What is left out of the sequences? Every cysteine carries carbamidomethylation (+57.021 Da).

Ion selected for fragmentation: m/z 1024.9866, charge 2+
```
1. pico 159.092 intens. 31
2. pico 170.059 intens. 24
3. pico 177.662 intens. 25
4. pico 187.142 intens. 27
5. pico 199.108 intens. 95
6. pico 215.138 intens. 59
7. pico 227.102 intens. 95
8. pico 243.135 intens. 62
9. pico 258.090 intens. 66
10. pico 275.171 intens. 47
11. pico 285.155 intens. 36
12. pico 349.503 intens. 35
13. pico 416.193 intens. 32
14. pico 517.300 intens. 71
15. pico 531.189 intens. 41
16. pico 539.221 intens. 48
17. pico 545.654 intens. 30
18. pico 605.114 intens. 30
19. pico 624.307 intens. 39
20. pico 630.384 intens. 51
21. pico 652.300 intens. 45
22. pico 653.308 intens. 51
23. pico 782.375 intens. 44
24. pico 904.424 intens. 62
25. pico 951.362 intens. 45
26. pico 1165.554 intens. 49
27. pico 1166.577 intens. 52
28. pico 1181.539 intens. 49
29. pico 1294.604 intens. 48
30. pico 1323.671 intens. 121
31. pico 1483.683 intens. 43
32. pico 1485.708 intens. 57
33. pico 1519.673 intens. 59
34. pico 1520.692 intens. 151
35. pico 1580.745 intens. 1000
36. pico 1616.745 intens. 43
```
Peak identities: 199.11: internal EP-CO, 215.14: a2, 227.10: internal EP, 243.14: b2, 258.09: internal PC, 275.17: y3, 517.30: y5, 531.19: internal PCGTD, 630.38: y6, 782.38: y14-NH3²⁺, 1323.67: y12, 1483.68: y13, 1580.75: y14
Hits: {"IEPEPCGTDCFLLLEGAK": "very likely"}
PTMs: only the fixed ones
Molecular formula: C89H141N21O30S2
Precursor error: -0.4 ppm
Matched intensity: 63%
Species: Mus musculus
Precursor neutral mass: 2047.959 Da
Residues whose order the peaks leave open: I1-E2, P3-E4, G7-L12, L14-E15, G16-K18

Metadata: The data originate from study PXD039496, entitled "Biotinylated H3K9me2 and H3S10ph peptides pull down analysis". The biological material was derived from Mus musculus. Experimental condition: strain: EGFP-SSC cell line; material: spermatogonial stem cell lysate; treatment: H3S10ph peptide bait; time: 48 h differentiation co-culture; extract: biotin-streptavidin peptide pull-down, on-bead digest. Digestion was done with trypsin. Mass spectrometer: Orbitrap Fusion Lumos. Multiply charged fragments may be listed at their singly charged m/z, since the data were charge-deconvoluted.